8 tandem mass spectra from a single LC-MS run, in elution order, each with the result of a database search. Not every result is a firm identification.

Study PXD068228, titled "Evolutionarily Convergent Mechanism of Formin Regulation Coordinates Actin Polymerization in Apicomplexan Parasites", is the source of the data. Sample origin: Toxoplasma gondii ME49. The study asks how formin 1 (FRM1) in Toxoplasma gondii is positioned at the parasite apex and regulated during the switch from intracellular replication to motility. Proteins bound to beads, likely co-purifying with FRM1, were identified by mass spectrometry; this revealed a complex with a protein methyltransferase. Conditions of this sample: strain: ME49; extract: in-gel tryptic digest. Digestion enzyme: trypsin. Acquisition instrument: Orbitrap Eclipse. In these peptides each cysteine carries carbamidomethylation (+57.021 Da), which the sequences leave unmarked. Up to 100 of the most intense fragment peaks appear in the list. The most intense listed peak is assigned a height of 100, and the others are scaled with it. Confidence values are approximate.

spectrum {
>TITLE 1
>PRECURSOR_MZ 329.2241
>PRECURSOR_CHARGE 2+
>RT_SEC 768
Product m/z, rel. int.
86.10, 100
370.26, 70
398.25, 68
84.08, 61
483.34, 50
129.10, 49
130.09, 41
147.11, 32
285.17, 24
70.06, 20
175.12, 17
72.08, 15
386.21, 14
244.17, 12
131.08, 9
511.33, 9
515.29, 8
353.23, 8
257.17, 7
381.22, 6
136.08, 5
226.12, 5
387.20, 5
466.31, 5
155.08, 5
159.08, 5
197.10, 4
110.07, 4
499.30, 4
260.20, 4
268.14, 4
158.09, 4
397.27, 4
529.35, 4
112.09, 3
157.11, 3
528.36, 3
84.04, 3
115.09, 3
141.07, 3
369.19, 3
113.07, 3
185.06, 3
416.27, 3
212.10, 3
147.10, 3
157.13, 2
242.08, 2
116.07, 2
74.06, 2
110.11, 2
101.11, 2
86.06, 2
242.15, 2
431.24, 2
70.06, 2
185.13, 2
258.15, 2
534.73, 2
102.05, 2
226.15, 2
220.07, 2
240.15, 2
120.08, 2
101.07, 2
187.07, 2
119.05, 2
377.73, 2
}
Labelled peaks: none made
Putative IDs: no reliable match
Measured neutral mass: 656.434 Da

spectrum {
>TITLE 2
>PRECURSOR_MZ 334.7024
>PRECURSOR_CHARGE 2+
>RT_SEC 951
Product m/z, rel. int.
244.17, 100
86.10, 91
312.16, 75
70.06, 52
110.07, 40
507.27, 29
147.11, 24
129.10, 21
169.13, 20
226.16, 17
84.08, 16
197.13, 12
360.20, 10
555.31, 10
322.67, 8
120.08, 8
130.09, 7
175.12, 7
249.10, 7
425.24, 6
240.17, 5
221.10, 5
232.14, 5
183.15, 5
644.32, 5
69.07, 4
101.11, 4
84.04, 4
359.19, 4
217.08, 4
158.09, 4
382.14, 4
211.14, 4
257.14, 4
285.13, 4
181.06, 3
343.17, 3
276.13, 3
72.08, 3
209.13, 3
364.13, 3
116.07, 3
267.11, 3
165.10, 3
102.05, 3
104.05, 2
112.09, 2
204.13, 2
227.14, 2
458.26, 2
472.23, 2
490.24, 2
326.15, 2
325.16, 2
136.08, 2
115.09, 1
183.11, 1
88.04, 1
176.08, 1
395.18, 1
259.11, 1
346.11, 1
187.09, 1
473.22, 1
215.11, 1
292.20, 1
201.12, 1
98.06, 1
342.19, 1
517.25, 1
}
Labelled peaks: none made
Putative IDs: no reliable match
Measured neutral mass: 667.390 Da

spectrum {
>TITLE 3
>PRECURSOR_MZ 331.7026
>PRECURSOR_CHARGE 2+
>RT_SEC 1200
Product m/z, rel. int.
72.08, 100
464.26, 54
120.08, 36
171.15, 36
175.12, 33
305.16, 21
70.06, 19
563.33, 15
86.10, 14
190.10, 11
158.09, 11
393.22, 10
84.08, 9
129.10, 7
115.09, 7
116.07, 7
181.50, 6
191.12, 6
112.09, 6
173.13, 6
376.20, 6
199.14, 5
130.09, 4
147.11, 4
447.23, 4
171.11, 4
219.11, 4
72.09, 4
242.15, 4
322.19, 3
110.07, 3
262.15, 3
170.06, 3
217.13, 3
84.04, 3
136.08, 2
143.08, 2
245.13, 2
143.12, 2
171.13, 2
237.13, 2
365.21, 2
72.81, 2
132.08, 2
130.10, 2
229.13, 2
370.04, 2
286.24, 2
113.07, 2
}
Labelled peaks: none made
Putative IDs: unknown
Measured neutral mass: 661.391 Da

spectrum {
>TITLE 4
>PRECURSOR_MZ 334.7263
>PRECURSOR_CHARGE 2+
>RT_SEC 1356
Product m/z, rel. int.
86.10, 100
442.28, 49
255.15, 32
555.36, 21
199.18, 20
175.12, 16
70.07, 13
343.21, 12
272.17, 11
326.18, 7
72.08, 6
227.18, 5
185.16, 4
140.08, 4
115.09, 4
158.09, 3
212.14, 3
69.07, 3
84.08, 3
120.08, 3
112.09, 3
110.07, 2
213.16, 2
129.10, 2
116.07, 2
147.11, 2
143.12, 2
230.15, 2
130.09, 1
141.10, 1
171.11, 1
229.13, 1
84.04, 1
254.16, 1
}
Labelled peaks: none made
Putative IDs: unknown
Measured neutral mass: 667.438 Da

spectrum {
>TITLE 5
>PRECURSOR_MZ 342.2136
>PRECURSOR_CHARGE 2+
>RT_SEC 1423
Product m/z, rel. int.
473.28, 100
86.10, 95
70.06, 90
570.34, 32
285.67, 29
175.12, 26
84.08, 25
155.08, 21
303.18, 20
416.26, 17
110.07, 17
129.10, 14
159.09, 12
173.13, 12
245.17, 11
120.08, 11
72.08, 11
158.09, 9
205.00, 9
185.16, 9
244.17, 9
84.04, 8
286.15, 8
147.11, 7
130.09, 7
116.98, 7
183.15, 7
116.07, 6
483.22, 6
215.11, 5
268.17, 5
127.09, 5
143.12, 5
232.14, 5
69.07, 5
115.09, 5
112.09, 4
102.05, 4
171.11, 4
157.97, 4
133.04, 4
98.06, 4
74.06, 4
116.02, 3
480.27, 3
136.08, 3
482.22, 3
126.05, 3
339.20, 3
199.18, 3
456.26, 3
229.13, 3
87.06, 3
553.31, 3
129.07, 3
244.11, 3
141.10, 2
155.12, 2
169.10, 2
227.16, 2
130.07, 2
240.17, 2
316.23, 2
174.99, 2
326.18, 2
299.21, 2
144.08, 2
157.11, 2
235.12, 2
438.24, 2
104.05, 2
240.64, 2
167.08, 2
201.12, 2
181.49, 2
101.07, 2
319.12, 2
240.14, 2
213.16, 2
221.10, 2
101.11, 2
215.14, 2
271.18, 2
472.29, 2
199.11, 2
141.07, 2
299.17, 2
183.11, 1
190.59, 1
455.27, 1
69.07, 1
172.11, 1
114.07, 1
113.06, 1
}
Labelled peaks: y1 175.12, y2 232.14, y3 303.18, y4 416.26, y5 473.28, y6 570.34, y6²⁺ 285.67, b3 268.17, y1-H2O 157.11, y1-NH3 158.09, y2-NH3 215.11, y3-NH3 286.15, y5-NH3 456.26, y6-NH3 553.31, a2 183.15, a3 240.17, int AG-CO 101.07, int PG-CO 127.09, int AG 129.07, int GI-CO 143.12, int PG 155.08, int GI 171.11, int GIAG 299.17, int PGIA 339.20, imm. P 70.06, imm. L/I 86.10, imm. R-NH3 112.09
Putative IDs:
* IPGIAGR: 95%
Modifications: none | Mass error: +0.1 ppm | Explained intensity: 63% | Bond coverage: 6 of 6 | Taxon: Toxoplasma gondii | Measured neutral mass: 682.413 Da | Residues the ladder does not order: none

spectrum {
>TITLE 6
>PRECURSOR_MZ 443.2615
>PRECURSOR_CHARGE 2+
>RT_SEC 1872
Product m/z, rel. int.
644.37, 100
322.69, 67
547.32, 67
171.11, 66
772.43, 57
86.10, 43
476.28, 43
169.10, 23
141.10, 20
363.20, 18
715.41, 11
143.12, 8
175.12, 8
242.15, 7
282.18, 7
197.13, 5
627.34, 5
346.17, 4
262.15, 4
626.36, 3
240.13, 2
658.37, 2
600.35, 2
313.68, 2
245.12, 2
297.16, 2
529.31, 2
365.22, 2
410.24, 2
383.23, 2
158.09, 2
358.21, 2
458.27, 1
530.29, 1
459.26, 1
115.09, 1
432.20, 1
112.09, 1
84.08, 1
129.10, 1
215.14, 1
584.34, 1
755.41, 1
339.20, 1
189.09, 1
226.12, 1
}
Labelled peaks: y1 175.12, y2 262.15, y7 715.41, y7²⁺ 358.21, y8 772.43, b2 171.11, y1-NH3 158.09, y2-NH3 245.12, y6-H2O 600.35, y8-NH3 755.41, a2 143.12, imm. L/I 86.10, imm. R-NH3 112.09
Putative IDs:
* LGPGVSLSR: 55%
Measured neutral mass: 884.508 Da

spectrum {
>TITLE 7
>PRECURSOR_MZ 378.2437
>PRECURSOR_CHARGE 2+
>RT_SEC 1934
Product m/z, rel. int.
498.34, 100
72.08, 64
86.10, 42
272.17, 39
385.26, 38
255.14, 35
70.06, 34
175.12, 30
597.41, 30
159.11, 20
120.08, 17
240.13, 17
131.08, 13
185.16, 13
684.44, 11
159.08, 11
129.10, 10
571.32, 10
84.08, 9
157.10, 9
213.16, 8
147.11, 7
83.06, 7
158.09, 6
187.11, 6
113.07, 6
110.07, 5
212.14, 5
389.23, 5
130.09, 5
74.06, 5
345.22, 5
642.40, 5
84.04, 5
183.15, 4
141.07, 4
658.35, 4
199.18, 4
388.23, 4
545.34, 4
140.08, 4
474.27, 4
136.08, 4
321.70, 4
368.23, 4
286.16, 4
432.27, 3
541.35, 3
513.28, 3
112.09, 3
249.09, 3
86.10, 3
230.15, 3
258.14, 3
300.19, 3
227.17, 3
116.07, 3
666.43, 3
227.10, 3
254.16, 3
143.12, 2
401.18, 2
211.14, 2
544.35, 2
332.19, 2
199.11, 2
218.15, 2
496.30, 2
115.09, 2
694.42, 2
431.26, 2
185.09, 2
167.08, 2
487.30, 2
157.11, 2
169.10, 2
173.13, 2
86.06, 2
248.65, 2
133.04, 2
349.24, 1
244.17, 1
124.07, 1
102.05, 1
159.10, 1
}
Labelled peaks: y1 175.12, y2 272.17, y3 385.26, y4 498.34, y5 597.41, y6 684.44, b2 159.08, b3 258.14, y1-H2O 157.11, y1-NH3 158.09, y2-H2O 254.16, y2-NH3 255.14, y3-NH3 368.23, y6-H2O 666.43, b2-H2O 141.07, b3-H2O 240.13, a2 131.08, a3 230.15, int SV-CO 159.11, int SV-H2O 169.10, int IP-CO 183.15, int VL-CO 185.16, int SV 187.11, int LI-CO 199.18, int IP 211.14, int VL 213.16, int LI 227.17, int SVL 300.19, imm. P 70.06, imm. V 72.08, imm. L/I 86.10, imm. R-NH3 112.09
Putative IDs:
* ASVLIPR: 95%
Modifications: none | Mass error: +3.6 ppm | Explained intensity: 73% | Bond coverage: 6 of 6 | Taxon: Toxoplasma gondii | Measured neutral mass: 754.473 Da | Residues the ladder does not order: none

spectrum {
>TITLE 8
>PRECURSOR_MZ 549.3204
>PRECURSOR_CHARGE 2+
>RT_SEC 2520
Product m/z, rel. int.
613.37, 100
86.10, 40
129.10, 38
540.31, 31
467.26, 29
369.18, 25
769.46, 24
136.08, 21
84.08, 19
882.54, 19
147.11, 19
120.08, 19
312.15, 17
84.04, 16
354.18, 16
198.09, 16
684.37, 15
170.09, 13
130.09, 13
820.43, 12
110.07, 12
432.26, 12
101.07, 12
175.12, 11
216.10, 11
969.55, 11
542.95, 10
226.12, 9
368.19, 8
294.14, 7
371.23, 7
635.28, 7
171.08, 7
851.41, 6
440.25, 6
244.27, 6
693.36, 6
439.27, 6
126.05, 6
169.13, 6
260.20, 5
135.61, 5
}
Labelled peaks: y1 147.11, y2 260.20, y5 613.37, y7 769.46, y8 882.54, b2 216.10, y1-H2O 129.10, y1-NH3 130.09, y3-NH3 371.23, b2-H2O 198.09, b3-NH3 312.15, b4-H2O 368.19, b4-NH3 369.18, b5-H2O 467.26, b7-NH3 693.36, b8-H2O 820.43, a1 101.07, prec-H2O²⁺ 540.31, int PQ 226.12, int PQQ 354.18, imm. Q-NH3 84.04, imm. K-NH3 84.08, imm. L/I 86.10
Putative IDs:
* QSLGVPQQLK: 95%
Modifications: none | Mass error: +2.0 ppm | Explained intensity: 73% | Bond coverage: 5 of 9 | Taxon: Toxoplasma gondii | Measured neutral mass: 1096.626 Da | Residues the ladder does not order: Q1-S2, G4-V5, P6-Q8